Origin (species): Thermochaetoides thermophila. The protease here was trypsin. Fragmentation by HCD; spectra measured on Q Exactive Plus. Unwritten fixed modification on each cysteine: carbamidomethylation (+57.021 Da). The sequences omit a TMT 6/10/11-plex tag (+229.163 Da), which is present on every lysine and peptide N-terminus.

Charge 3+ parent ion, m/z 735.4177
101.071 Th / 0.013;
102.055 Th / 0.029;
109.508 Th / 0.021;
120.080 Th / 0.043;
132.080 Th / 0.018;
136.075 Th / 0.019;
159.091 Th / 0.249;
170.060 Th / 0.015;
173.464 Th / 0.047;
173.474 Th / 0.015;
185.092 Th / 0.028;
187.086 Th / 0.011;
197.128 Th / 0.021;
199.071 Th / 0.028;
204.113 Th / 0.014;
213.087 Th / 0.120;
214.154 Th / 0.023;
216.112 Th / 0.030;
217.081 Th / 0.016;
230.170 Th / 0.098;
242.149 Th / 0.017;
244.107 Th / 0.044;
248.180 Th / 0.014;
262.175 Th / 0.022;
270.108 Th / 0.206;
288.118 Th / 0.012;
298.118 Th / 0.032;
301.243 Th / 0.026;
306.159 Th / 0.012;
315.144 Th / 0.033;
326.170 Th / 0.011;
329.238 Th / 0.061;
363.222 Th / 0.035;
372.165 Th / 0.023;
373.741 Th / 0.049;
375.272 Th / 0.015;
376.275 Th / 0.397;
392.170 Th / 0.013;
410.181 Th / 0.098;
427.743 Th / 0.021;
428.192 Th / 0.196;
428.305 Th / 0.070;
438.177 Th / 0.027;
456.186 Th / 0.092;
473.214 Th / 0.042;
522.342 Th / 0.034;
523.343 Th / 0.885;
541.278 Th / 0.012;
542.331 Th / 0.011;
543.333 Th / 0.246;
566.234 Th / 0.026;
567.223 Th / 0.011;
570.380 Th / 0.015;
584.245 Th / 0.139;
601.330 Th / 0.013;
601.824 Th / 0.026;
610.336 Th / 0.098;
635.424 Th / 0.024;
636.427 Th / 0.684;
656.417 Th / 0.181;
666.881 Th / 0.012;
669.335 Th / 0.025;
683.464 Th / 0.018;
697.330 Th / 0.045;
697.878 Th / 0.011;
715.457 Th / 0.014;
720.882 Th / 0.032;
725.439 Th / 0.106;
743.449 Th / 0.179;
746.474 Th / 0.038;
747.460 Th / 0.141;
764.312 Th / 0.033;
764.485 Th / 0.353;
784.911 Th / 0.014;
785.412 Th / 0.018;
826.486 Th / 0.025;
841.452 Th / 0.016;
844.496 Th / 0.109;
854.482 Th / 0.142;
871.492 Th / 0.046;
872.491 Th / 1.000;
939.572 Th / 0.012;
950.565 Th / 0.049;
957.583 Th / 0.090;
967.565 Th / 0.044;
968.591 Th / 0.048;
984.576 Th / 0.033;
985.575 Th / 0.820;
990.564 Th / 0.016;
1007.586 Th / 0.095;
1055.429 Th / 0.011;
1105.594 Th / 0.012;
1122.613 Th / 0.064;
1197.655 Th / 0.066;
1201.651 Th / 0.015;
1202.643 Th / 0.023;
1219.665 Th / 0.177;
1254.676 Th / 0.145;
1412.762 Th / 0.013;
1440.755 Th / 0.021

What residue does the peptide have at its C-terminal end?
Lysine (K).

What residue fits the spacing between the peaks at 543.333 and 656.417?
Peak-to-peak difference 113.084; matches leucine or isoleucine (L/I), residue mass 113.084.

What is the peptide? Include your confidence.
VVDLSELPDGWQLFK, 99%

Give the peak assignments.
y1 at 376.275, y2 at 523.343, y2^2 at 262.175, y3 at 636.427, y4 at 764.485, y5 at 950.565, y6 at 1007.586, y7 at 1122.613, y8 at 1219.665, y8^2 at 610.336, y9^2 at 666.881, b1 at 329.238, b2 at 428.305, b3 at 543.333, b4 at 656.417, b5 at 743.449, b6 at 872.491, b7 at 985.575, b9 at 1197.655, b10 at 1254.676, b11 at 1440.755, y4-H2O at 746.474, y4-NH3 at 747.460, y6-NH3 at 990.564, y7-NH3 at 1105.594, y8-H2O at 1201.651, y8-NH3 at 1202.643, y8-H2O^2 at 601.330, y8-NH3^2 at 601.824, b5-H2O at 725.439, b6-H2O at 854.482, b7-H2O at 967.565, a1 at 301.243, a5 at 715.457, a6 at 844.496, a7 at 957.583, a11 at 1412.762, PD-CO internal at 185.092, SE-H2O internal at 199.071, PD internal at 213.087, QL-CO internal at 214.154, GW-CO internal at 216.112, SE internal at 217.081, QL internal at 242.149, GW internal at 244.107, PDG internal at 270.108, WQ internal at 315.144, LPD internal at 326.170, GWQ internal at 372.165, PDGW internal at 456.186, PDGWQ internal at 584.245, PDGWQL internal at 697.330, imm(Q) at 101.071, imm(E) at 102.055, imm(F) at 120.080, imm(W) at 159.091, whole tag at 230.170

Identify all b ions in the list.
b1, b2, b3, b4, b5, b6, b7, b9, b10 and b11.